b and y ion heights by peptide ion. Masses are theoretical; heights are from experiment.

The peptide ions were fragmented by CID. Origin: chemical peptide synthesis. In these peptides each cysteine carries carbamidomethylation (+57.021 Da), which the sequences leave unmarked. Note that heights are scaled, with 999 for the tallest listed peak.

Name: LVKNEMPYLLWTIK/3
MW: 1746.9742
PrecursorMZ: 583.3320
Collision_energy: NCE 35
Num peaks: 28
213.160 52 b2+
260.197 21 y2+
292.674 42 b5++
330.708 21 y5++
341.255 21 b3+
358.194 146 b6++
361.245 62 y3+
387.250 42 y6++
406.720 62 b7++
455.298 31 b4+
468.781 10 y7++
488.252 135 b8++
517.308 999 y8++
544.794 146 b9++
547.324 333 y4+
601.336 114 b10++
660.408 354 y5+
694.376 52 b11++
715.381 624 b6+
744.900 62 b12++
768.418 458 y12++
773.492 270 y6+
801.442 62 b13++
817.952 21 y13++
936.555 104 y7+
975.497 42 b8+
1033.608 312 y8+
1088.581 21 b9+

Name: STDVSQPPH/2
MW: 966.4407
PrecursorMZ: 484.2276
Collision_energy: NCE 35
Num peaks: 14
156.077 40 y1+
189.087 140 b2+
253.130 20 y2+
304.114 210 b3+
350.182 999 y3+
390.188 60 y7++
403.182 490 b4+
440.712 50 y8++
478.241 210 y4+
490.214 30 b5+
565.273 869 y5+
618.273 509 b6+
664.341 190 y6+
779.368 360 y7+

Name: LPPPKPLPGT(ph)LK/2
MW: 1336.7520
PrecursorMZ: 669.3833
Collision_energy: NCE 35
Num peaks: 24
211.144 90 b2+
260.197 50 y2+
308.197 30 b3+
354.688 40 y6++
441.211 40 y3+
449.281 20 b9++
467.262 40 y8++
498.232 30 y4+
515.788 739 y9++
533.345 70 b5+
564.315 999 y10++
595.285 170 y5+
596.331 120 b11++
612.841 480 y11++
630.397 50 b6+
708.369 20 y6+
743.481 140 b7+
805.422 90 y7+
897.556 100 b9+
933.517 30 y8+
1030.570 170 y9+
1078.570 30 b10+
1127.622 330 y10+
1191.654 80 b11+

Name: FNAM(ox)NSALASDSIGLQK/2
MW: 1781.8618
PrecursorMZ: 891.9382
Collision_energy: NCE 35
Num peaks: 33
262.119 20 b2+
275.171 30 y2+
333.156 40 b3+
388.255 30 y3+
445.277 280 y4+
480.191 80 b4+
516.290 20 y10++
558.361 70 y5+
594.234 60 b5+
595.325 30 y12++
645.393 200 y6+
681.266 60 b6+
725.864 90 y14++
752.303 170 b7+
760.420 240 y7+
761.383 270 y15++
847.452 879 y8+
865.387 190 b8+
918.489 999 y9+
936.424 140 b9+
1023.456 50 b10+
1031.573 629 y10+
1102.610 350 y11+
1138.483 110 b11+
1189.642 230 y12+
1225.515 20 b12+
1303.685 250 y13+
1338.599 100 b13+
1395.621 30 b14+
1450.721 70 y14+
1508.705 70 b15+
1521.758 50 y15+
1636.764 50 b16+

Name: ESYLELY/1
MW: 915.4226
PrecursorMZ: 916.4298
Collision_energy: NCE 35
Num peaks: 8
295.165 10 y2+
380.145 30 b3+
424.208 20 y3+
493.229 80 b4+
537.292 30 y4+
622.272 310 b5+
700.355 50 y5+
735.356 999 b6+

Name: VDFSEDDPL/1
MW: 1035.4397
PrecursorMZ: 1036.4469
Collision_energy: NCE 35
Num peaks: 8
449.203 20 b4+
578.246 70 b5+
588.251 20 y5+
675.283 90 y6+
693.273 110 b6+
808.300 999 b7+
822.352 60 y7+
905.352 40 b8+

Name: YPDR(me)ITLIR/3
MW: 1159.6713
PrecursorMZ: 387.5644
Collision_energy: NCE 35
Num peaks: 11
261.123 10 b2+
288.203 20 y2+
308.213 10 y5++
330.179 10 b5++
376.150 10 b3+
380.703 20 b6++
393.271 20 y6++
401.287 40 y3+
450.785 190 y7++
499.311 999 y8++
502.335 30 y4+

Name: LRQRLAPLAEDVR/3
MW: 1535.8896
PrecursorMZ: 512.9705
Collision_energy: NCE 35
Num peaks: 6
175.119 10 y1+
274.187 240 y2+
554.352 20 b4+
574.849 10 b10++
632.362 999 b11++
634.359 10 y11++

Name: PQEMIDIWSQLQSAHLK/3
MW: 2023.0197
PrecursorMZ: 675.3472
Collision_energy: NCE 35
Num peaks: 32
199.132 14 y3++
226.119 111 b2+
260.197 69 y2+
342.195 28 y6++
355.161 97 b3+
397.256 125 y3+
398.737 55 y7++
462.767 42 y8++
468.293 111 y4+
486.202 97 b4+
506.283 125 y9++
555.325 486 y5+
599.286 361 b5+
655.864 264 y11++
683.383 208 y6+
713.378 83 y12++
714.313 361 b6+
769.920 166 y13++
796.468 361 y7+
827.397 389 b7+
835.440 264 y14++
882.922 166 b15++
899.961 999 y15++
924.526 194 y8+
939.464 194 b16++
963.991 194 y16++
1011.558 361 y9+
1013.476 153 b8+
1100.508 42 b9+
1197.637 97 y10+
1228.567 83 b10+
1341.651 14 b11+

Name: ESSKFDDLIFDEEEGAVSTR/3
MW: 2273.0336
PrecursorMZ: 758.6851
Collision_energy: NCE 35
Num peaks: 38
276.167 130 y2+
363.199 709 y3+
432.209 20 b4+
462.267 490 y4+
489.230 30 y9++
518.253 40 b9++
533.304 180 y5+
546.744 10 y10++
590.326 589 y6+
591.787 60 b10++
620.278 220 y11++
649.301 90 b11++
676.820 90 y12++
694.304 40 b6+
713.822 140 b12++
719.368 300 y7+
733.362 30 y13++
778.344 150 b13++
790.876 20 y14++
809.331 30 b7+
842.865 579 b14++
848.411 170 y8+
871.376 200 b15++
906.894 460 b16++
921.923 10 y16++
922.415 150 b8+
956.428 999 b17++
977.453 80 y9+
985.971 20 y17++
999.944 340 b18++
1035.499 280 b9+
1050.468 80 b19++
1092.480 130 y10+
1182.568 50 b10+
1239.549 110 y11+
1297.595 20 b11+
1352.633 20 y12+
1426.637 20 b12+

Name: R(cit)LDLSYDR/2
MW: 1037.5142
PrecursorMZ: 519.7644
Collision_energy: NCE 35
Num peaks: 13
175.119 60 y1+
271.176 110 b2+
290.146 140 y2+
386.203 60 b3+
441.222 130 y7++
453.209 440 y3+
499.287 100 b4+
540.241 999 y4+
586.320 20 b5+
653.325 280 y5+
768.352 819 y6+
864.410 40 b7+
881.436 70 y7+

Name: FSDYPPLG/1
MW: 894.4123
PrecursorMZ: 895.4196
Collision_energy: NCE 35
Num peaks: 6
286.176 50 y3+
383.229 999 y4+
546.292 70 y5+
610.251 130 b5+
707.304 10 b6+
820.388 420 b7+

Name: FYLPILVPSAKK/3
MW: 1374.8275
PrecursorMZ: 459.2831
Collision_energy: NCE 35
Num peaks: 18
265.668 280 y5++
311.139 250 b2+
315.203 60 y6++
371.745 10 y7++
424.223 120 b3+
428.287 10 y8++
433.277 30 y4+
476.813 360 y9++
521.276 10 b4+
530.330 669 y5+
533.355 999 y10++
614.887 160 y11++
615.368 180 b11++
629.398 60 y6+
634.360 80 b5+
742.482 50 y7+
747.444 380 b6+
846.512 70 b7+